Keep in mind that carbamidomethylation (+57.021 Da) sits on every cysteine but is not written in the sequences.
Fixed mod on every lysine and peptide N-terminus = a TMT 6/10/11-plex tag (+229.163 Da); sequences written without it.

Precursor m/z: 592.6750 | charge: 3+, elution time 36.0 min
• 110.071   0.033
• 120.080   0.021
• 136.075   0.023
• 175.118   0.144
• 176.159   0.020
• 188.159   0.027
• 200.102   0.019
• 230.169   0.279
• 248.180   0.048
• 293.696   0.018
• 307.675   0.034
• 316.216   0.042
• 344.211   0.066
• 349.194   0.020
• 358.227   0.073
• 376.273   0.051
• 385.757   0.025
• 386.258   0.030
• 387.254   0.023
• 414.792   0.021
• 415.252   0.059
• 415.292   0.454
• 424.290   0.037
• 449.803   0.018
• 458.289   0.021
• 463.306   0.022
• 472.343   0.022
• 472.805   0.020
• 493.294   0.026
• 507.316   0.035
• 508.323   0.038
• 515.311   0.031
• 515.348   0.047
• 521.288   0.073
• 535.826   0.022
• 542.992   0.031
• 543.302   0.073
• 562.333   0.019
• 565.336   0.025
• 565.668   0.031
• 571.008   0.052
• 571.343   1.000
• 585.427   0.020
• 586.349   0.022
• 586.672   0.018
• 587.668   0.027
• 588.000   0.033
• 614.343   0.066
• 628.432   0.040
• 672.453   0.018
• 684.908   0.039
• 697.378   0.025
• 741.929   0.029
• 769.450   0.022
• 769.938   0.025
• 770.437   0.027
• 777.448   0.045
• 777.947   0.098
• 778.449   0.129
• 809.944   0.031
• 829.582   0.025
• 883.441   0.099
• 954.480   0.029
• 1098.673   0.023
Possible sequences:
* NAQAM(+15.99)ADALLKR [0.99]
Modified residues: oxidation on M5 | Molecular formula: C70[13C]8H136N20[15N]2O22S | Precursor mass error: -5.5 ppm | Matched intensity: 64% | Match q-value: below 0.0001 | Protein match: Serine hydroxymethyltransferase, mitochondrial (Shmt2, Q9CZN7) | Observed mass: 1775.003 Da | Order not shown by the fragments: A8-K11
Assignments: y1 = 175.12, tag ion = 230.17, a1 = 316.22, b1 = 344.21, a2 = 387.25, b2 = 415.25, y5++ = 415.29, y6++ = 472.81, y7++ = 508.32, a3 = 515.31, y2-NH3 = 515.35, b3 = 543.30, precursor-CH4SO+++ = 571.34, a4 = 586.35, precursor-H2O+++ = 586.67, b4 = 614.34, y3-NH3 = 628.43, b5-CH4SO = 697.38, y5 = 829.58, b7-CH4SO = 883.44, b8-CH4SO = 954.48, y8-CH4SO = 1098.67

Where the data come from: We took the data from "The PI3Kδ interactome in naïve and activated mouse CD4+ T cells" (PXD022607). Sample: Mus musculus. Conditions of this sample: material: CD4+ T cell blasts; extract: streptavidin affinity purification; mixed: p110δ-AviTag vs control pull-down, unstimulated vs TCR-stimulated. Digested with trypsin. Instrument: Q Exactive Plus; fragmentation: HCD.